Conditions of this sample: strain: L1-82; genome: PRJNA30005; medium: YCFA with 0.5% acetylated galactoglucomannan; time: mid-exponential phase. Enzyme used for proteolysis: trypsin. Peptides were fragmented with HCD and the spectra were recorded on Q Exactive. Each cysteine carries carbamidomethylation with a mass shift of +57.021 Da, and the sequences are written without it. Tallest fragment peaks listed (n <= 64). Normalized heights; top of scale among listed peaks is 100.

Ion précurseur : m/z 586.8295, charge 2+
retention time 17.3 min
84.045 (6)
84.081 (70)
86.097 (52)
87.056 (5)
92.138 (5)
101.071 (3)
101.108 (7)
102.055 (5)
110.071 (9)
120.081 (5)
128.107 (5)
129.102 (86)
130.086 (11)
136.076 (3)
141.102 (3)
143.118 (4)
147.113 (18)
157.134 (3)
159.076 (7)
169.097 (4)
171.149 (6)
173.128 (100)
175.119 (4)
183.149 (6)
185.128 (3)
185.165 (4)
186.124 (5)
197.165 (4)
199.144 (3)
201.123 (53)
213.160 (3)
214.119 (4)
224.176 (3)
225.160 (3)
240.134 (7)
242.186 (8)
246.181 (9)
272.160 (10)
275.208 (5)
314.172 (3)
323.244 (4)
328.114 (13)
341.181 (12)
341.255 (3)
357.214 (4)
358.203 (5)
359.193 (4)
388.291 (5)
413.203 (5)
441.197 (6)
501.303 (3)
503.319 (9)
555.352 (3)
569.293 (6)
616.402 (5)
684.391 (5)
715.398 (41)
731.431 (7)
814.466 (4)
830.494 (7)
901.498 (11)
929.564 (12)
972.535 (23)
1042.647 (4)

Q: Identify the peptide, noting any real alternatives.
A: SIASVPDDLKK (confident)

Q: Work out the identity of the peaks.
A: y1 +K at 147.113, y2 +K at 275.208, y3 +L at 388.291, y4 +D at 503.319, y6 +PD at 715.398, y6²⁺ at 358.203, y7 +V at 814.466, y8 +S at 901.498, y9 +A at 972.535, b2 +SI at 201.123, b3 +A at 272.160, b4 +S at 359.193, y1-H2O at 129.102, y1-NH3 at 130.086, b4-H2O at 341.181, a2 at 173.128, int(IA-CO) at 157.134, int(AS) at 159.076, int(IA) at 185.128, int(PDD) at 328.114, int(DLK) at 357.214, int(PDDL) at 441.197, int(PDDLK) at 569.293, imm. K-NH3 at 84.081, imm. L/I at 86.097, imm. K at 101.108
Further peaks fit a co-eluting peptide: KLVVDIKEVK/2 at m/z 585.88, with b2 at 242.186, y2 at 246.181, b3 at 341.255, b5 at 555.352, y5 at 616.402, y6 at 731.431, y7 at 830.494, y8 at 929.564, y9 at 1042.647